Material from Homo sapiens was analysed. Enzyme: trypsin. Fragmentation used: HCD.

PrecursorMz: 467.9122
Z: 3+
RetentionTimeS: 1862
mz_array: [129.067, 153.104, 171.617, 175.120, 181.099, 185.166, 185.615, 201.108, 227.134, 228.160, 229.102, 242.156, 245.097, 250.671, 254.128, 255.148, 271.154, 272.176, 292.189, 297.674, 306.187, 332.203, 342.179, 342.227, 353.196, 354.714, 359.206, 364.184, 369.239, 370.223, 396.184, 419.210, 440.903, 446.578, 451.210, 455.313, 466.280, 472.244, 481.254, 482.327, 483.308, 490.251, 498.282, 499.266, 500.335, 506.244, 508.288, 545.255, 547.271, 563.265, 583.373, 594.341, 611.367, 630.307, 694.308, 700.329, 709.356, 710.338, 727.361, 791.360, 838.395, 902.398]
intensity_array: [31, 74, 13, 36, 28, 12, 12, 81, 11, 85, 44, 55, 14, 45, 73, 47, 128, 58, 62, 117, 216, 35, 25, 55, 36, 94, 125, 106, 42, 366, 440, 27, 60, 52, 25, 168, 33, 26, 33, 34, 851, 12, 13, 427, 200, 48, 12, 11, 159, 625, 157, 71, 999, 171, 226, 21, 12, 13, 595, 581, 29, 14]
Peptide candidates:
1. NRVIQPMGM(ox)SPR, 85%
2. NRVIQPM(ox)GMSPR, 10%
Mods: oxidation on M9 | Elemental formula: C57H100N20O17S2 | Precursor error: +9.3 ppm | Protein: Chaperone Ric-8A (RIC8A, Q9NPQ8) | Measured neutral mass: 1400.715 Da | Residues the ladder does not order: N1-R2
Labelled peaks, assuming the first:
y1 175.120
b3++ 185.615
PM-CO internal 201.108
PM internal 229.102
b4++ 242.156
b2-NH3 254.128
y2-NH3 255.148
b2 271.154
y2 272.176
b5-NH3++ 297.674
b5++ 306.187
y3-NH3 342.179
a3 342.227
b3-NH3 353.196
b6++ 354.714
y3 359.206
y7-CH4SO++ 364.184
b3 370.223
y7++ 396.184
p-CH4SO+++ 446.578
y8-H2O++ 451.210
a4 455.313
b4-NH3 466.280
b4 483.308
y5-CH4SO 499.266
y4 506.244
y5-H2O 545.255
y5 563.265
a5 583.373
b5-NH3 594.341
b5 611.367
y6-CH4SO 630.307
y6 694.308
y7-CH4SO 727.361
y7 791.360
y8-NH3 902.398